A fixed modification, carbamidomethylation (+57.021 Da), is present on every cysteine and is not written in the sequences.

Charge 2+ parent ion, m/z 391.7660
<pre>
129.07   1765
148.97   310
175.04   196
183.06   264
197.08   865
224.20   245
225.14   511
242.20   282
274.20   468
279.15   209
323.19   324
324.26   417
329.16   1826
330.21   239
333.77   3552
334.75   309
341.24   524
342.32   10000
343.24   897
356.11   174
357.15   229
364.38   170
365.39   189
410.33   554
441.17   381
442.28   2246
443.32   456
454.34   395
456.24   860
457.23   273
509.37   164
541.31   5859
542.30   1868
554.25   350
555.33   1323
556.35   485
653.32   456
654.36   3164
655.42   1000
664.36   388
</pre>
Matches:
- KIVLGPR	99%
Modifications: none
Elemental formula: C36H67N11O8
Monoisotopic mass: 781.5174 Da
Backbone bonds with an ion: 5 of 6
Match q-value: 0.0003
Protein: Flagellum targeting protein kharon1 (TCDM_03483, V5B3K7)
Protein's organism: Trypanosoma cruzi
Measured neutral mass: 781.517 Da
Residues the ladder does not order: G5-P6
Marked peaks:
541.31  y5+
654.36  y6+
442.28  y4+
542.30  y5+ isotope
329.16  y3+
655.42  y6+ isotope
341.24  b3+
225.14  b2-NH3+
443.32  y4+ isotope
324.26  b3-NH3+
454.34  b4+
323.19  b3-H2O+
242.20  b2+
224.20  b2-H2O+
175.04  y1+

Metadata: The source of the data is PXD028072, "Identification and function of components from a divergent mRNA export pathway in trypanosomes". The biological material was derived from Trypanosoma cruzi Dm28c. The sample: strain: Dm28c; genotype: wild type. Digestion was done with trypsin. Which instrument? LTQ Orbitrap XL ETD. The fragment scans are low resolution (about ±0.5 m/z).